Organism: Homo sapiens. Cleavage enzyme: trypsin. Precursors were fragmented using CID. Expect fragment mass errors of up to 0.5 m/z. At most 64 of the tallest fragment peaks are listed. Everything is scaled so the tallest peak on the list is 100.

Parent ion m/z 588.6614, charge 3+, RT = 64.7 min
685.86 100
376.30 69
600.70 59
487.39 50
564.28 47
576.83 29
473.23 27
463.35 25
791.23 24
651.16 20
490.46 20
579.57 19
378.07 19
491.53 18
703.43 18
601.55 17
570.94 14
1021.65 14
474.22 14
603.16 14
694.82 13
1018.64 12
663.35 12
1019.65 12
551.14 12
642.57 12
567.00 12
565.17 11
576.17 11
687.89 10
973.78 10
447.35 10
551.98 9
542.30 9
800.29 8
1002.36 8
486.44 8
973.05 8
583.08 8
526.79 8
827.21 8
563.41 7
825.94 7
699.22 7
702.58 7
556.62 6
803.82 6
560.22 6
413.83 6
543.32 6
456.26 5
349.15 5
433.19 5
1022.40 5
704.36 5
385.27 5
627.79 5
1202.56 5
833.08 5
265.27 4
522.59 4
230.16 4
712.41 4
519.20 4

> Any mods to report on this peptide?
Yes. Mods: a TMT 6/10/11-plex tag on the N-terminus and a TMT 6/10/11-plex tag on K12.

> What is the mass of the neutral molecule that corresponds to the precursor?
First m/z − 1.00728, then × 3: 1762.962 Da.

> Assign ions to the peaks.
376.30: y1, 463.35: y2, 564.28: y3, 663.35: y4, 791.23: y5, 526.79: y8(2+), 712.41: b4, 413.83: b6(2+), 487.39: b7(2+), 551.14: b8(2+), 694.82: b11(2+), 542.30: b8-H2O(2+), 685.86: b11-H2O(2+), 600.70: b9(2+) or y9(2+), 651.16: y10(2+) or b10(2+)

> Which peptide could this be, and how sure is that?
[TMT6plex]-SFTFGGFQVTSK[TMT6plex] (high, 99%)